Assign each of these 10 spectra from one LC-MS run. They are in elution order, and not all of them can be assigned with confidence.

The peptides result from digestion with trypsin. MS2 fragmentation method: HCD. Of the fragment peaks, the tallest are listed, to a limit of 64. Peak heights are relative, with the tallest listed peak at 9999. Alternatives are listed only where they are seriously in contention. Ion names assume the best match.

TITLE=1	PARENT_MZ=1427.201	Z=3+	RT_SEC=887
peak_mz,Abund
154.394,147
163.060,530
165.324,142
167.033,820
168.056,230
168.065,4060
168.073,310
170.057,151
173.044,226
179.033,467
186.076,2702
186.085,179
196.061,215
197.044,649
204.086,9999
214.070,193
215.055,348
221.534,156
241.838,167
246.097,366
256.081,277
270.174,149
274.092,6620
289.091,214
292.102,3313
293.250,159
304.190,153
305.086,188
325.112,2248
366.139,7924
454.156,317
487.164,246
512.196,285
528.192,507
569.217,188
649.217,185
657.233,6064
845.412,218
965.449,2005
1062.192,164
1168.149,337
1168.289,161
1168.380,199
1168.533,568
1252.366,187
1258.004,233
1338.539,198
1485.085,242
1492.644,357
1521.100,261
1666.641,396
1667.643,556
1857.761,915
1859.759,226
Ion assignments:
mz,ion
186.085,b2
649.217,b6
168.073,b2-H2O
168.065,HexNAc-2H2O
186.076,HexNAc-H2O
204.086,HexNAc
274.092,NeuAc-H2O
292.102,NeuAc
366.139,HexHexNAc
528.192,Hex2HexNAc
657.233,HexHexNAcNeuAc
965.449,Y0
1168.533,Y1
1857.761,Y5
Best candidate: ANEC(+57.02)SSGLK carrying about 3314 Da of N-glycan of unsettled composition
Est. probability: 90%

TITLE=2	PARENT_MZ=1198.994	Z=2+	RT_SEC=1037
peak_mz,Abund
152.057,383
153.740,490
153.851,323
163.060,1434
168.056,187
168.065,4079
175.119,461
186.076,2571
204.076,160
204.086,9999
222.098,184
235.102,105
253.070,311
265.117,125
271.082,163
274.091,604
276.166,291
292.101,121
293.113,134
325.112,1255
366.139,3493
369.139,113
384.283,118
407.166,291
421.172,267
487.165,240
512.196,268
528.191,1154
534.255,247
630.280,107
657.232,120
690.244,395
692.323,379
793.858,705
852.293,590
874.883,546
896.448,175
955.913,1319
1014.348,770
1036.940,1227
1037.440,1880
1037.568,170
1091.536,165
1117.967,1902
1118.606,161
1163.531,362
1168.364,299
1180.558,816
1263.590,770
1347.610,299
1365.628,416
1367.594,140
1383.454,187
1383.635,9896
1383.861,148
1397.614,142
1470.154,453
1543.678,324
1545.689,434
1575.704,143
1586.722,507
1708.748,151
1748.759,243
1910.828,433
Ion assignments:
mz,ion
175.119,y1
276.166,y2
293.113,b2
421.172,b3
534.255,b4
630.280,y5-NH3
265.117,a2
168.065,HexNAc-2H2O
186.076,HexNAc-H2O
204.086,HexNAc
366.139,HexHexNAc
528.191,Hex2HexNAc
692.323,Y1++
793.858,Y2++
874.883,Y3++
955.913,Y4++
1036.940,Y5++
1180.558,Y0
1383.635,Y1
1586.722,Y2
1748.759,Y3
1910.828,Y4
1037.440,Y5++ M+1
Best candidate: YEQLQNETR, glycosylated (about 1216 Da of glycan, composition uncertain)
Est. probability: 90%

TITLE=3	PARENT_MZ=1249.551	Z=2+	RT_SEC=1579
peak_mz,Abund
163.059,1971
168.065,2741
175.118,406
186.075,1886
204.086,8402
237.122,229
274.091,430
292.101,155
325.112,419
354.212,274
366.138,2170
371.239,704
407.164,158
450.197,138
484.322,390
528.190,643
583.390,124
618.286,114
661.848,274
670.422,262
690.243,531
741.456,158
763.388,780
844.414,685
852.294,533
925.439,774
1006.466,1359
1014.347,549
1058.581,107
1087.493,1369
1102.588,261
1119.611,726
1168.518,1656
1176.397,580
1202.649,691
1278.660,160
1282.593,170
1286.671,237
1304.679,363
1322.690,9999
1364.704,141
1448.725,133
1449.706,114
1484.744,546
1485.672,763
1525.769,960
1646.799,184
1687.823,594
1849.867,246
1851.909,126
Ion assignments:
mz,ion
175.118,y1
371.239,y3
484.322,y4
583.390,y5
670.422,y6
741.456,y7
450.197,b4
354.212,y3-NH3
618.286,b6-H2O
237.122,a2
168.065,HexNAc-2H2O
186.075,HexNAc-H2O
204.086,HexNAc
366.138,HexHexNAc
528.190,Hex2HexNAc
661.848,Y1++
763.388,Y2++
844.414,Y3++
925.439,Y4++
1006.466,Y5++
1119.611,Y0
1322.690,Y1
1525.769,Y2
1687.823,Y3
1849.867,Y4
Best candidate: TYNASVLPVR with an N-glycan of about 1378 Da, composition not settled
Est. probability: 90%

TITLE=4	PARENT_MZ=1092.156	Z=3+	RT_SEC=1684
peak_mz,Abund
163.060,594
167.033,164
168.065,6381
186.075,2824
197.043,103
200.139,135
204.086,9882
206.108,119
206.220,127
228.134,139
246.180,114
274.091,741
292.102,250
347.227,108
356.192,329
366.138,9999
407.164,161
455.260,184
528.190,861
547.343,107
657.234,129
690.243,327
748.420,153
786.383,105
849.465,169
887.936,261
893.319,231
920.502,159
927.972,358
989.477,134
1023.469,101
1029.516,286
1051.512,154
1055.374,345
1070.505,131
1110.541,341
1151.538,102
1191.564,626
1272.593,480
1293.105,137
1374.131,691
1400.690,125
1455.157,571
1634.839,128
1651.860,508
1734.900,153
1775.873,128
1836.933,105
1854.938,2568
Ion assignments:
mz,ion
246.180,y2
347.227,y3
547.343,y5
748.420,y7
849.465,y8
920.502,y9
228.134,b2
356.192,b3
455.260,b4
786.383,b7-NH3
200.139,a2
168.065,HexNAc-2H2O
186.075,HexNAc-H2O
204.086,HexNAc
366.138,HexHexNAc
528.190,Hex2HexNAc
927.972,Y1++
1029.516,Y2++
1110.541,Y3++
1191.564,Y4++
1272.593,Y5++
1651.860,Y0
1854.938,Y1
Best candidate: NLQVYNATSNSLTVK plus an N-glycan near 1623 Da; its composition is open
Est. probability: 90%

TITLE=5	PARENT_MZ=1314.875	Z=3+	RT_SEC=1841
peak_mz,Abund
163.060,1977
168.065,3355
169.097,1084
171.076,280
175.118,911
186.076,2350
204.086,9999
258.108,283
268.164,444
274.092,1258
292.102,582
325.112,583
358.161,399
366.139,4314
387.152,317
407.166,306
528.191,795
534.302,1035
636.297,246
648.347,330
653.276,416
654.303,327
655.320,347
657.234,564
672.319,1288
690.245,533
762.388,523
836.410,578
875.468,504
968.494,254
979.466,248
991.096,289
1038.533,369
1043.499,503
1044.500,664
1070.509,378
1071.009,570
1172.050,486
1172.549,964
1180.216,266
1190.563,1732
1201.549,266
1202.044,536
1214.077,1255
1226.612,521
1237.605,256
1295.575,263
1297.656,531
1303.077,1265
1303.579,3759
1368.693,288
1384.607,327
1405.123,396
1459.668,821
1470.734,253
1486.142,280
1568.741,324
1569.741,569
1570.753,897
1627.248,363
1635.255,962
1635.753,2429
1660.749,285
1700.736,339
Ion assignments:
mz,ion
175.118,y1
534.302,y4
648.347,y5
762.388,y6
875.468,y7
1038.533,y8
1226.612,y10
1297.656,y11
1368.693,y12
1070.509,y19++
168.065,HexNAc-2H2O
186.076,HexNAc-H2O
204.086,HexNAc
366.139,HexHexNAc
528.191,Hex2HexNAc
1201.549,Y0++
1303.077,Y1++
1071.009,y19++ M+1
1202.044,Y0++ M+1
1303.579,Y1++ M+1
Best candidate: M(+15.99)DPPC(+57.02)TNTTAASTYLNNPYVR carrying about 1541 Da of N-glycan of unsettled composition
Est. probability: 90%

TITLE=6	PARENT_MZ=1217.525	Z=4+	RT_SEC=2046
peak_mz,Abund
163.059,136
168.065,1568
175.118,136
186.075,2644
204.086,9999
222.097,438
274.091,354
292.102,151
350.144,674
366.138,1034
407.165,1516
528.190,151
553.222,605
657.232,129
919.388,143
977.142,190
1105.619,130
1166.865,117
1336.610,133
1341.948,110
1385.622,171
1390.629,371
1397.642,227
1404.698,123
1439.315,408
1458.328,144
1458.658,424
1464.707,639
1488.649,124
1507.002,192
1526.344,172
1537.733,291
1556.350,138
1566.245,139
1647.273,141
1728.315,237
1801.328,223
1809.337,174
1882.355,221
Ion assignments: no ion series assigned
Best candidate: no confident match

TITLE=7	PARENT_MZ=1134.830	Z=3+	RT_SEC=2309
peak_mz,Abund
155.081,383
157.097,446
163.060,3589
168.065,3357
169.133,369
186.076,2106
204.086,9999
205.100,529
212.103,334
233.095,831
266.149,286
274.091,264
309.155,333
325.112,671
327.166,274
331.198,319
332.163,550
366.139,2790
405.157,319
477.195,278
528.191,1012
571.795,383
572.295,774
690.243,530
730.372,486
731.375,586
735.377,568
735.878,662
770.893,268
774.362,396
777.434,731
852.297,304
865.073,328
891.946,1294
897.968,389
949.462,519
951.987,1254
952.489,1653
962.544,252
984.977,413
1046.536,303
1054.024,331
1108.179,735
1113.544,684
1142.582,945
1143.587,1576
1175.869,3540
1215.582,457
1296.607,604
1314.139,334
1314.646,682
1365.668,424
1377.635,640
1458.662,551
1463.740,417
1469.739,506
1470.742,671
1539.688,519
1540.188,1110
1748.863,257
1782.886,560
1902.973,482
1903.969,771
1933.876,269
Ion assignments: no ion series assigned
Best candidate: unassigned

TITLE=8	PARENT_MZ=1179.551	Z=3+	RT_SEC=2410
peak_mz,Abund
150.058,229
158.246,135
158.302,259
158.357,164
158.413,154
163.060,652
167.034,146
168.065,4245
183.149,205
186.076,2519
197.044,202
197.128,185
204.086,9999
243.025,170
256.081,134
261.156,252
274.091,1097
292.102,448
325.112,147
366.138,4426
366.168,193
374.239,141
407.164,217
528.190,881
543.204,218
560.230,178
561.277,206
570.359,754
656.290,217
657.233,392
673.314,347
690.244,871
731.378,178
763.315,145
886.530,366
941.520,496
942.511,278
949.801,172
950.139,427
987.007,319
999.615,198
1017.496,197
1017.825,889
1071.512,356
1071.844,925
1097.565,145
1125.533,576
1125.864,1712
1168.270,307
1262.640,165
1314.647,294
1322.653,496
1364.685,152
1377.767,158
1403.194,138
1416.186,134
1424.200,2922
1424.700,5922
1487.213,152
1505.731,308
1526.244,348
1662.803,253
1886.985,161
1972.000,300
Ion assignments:
mz,ion
261.156,y2
374.239,y3
570.359,y5
886.530,y8
999.615,y9
1972.000,y17
560.230,b5
673.314,b6
543.204,b5-NH3
656.290,b6-NH3
168.065,HexNAc-2H2O
186.076,HexNAc-H2O
204.086,HexNAc
366.138,HexHexNAc
528.190,Hex2HexNAc
949.801,Y1+++
1017.496,Y2+++
1071.512,Y3+++
1125.533,Y4+++
1322.653,Y0++
1424.200,Y1++
197.128,internal PV
950.139,Y1+++ M+1
1071.844,Y3+++ M+1
1125.864,Y4+++ M+1
1424.700,Y1++ M+1
Best candidate: TSQENISFETMYDVLSTKPVLNK, glycosylated (about 892 Da of glycan, composition uncertain)
Est. probability: 90%

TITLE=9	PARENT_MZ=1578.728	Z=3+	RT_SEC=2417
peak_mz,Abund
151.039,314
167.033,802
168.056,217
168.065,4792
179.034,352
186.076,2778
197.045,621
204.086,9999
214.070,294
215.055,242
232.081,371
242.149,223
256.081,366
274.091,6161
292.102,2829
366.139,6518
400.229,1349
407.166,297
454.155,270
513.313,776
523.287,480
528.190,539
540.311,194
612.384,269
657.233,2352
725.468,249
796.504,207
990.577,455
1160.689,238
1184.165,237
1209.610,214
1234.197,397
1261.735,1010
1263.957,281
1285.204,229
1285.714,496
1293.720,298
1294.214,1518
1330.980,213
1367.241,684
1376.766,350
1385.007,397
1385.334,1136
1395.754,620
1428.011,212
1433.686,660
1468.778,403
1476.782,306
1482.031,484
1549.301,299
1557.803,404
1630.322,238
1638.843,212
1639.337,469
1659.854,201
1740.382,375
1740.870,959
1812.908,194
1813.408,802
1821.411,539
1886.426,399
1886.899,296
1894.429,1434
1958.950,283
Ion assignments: no ion series assigned
Best candidate: unassigned

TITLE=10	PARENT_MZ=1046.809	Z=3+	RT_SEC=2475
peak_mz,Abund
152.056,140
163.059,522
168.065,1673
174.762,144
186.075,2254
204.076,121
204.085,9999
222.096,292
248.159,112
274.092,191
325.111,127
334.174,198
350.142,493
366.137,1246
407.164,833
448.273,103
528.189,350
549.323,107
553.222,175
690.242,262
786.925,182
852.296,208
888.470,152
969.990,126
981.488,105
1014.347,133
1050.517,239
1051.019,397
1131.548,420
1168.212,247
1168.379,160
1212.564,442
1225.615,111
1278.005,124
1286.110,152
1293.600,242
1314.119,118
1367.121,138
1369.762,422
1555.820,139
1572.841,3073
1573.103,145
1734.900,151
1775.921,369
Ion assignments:
mz,ion
248.159,y2
448.273,y4
549.323,y5
334.174,b3
168.065,HexNAc-2H2O
186.075,HexNAc-H2O
204.085,HexNAc
366.137,HexHexNAc
528.189,Hex2HexNAc
786.925,Y1++
888.470,Y2++
1050.517,Y4++
1131.548,Y5++
1369.762,Y0
1572.841,Y1
1775.921,Y2
1051.019,Y4++ M+1
Best candidate: GLYIFNLTSLTK, glycosylated (about 1769 Da of glycan, composition uncertain)
Est. probability: 90%